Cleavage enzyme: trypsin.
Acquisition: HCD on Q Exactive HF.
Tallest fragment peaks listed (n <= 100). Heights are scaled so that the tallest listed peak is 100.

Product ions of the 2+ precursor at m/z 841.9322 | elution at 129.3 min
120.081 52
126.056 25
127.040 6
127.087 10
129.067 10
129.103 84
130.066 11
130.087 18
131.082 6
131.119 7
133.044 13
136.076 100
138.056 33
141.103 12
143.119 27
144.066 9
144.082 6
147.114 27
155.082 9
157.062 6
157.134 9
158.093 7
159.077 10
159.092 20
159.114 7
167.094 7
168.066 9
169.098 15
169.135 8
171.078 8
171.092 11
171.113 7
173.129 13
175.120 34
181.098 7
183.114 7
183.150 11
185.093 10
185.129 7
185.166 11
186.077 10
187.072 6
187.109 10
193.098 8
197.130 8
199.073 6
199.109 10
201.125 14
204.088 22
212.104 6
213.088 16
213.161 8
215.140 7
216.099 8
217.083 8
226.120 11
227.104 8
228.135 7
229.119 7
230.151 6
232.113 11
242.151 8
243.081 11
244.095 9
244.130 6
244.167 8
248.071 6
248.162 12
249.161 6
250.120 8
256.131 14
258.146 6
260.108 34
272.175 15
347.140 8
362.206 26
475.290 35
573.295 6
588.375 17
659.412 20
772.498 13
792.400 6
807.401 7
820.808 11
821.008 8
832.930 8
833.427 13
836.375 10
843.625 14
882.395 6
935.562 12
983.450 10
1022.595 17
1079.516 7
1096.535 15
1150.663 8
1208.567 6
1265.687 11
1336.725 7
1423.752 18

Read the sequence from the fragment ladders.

Precursor (2+) at m/z 841.9322: neutral mass 1681.850 Da.

Reading from the C-terminal end, the y series starts at water plus a proton (19.018):
y1 147.114: +128.096 = K
y2 248.162: +101.048 = T
y3 362.206: +114.044 = N
y4 475.290: +113.084 = L/I
y5 588.375: +113.085 = L/I
y6 659.412: +71.037 = A
y7 772.498: +113.086 = L/I
y8 935.562: +163.064 = Y
y9 1022.595: +87.033 = S
y10 1150.663: +128.068 = Q
y11 1265.687: +115.024 = D
y12 1336.725: +71.038 = A
y13 1423.752: +87.027 = S
Remaining mass between the last y ion and MH+: 259.11 = a gap (could be C(+57.02) + V, or M + Q, in either order)

b series, N-terminal residue first, counted from a proton (1.007):
b2 260.108: +259.101 = a gap (could be C(+57.02) + V, or M + Q, in either order)
b3 347.140: +87.032 = S
b? 1208.567: +861.427 = residues not identified by this step

Combined: <259.101>SADQSYLALLNTK. These steps give only the mass of each gap. L is written for L/I.

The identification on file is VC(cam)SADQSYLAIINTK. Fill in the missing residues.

The gap of 259.101 is VC(cam), calculated 259.099.
Total: 1681.835 Da calculated, 1681.850 Da from the precursor.

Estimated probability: 0.99
Matched peaks: 136.076 = Y immonium, 129.103 = y1-H2O+, 475.290 = y4+, 260.108 = b2+, 147.114 = y1+, 362.206 = y3+, 659.412 = y6+, 1423.752 = y13+, 130.087 = y1-NH3+, 1022.595 = y9+, 588.375 = y5+, 133.044 = C(cam) immonium, 833.427 = p-H2O++ iso1, 772.498 = y7+, 935.562 = y8+, 248.162 = y2+, 232.113 = a2+, 1265.687 = y11+, 832.930 = p-H2O++, 347.140 = b3+, 1150.663 = y10+, 1336.725 = y12+, 1208.567 = b11+, 792.400 = y14++, 230.151 = y2-H2O+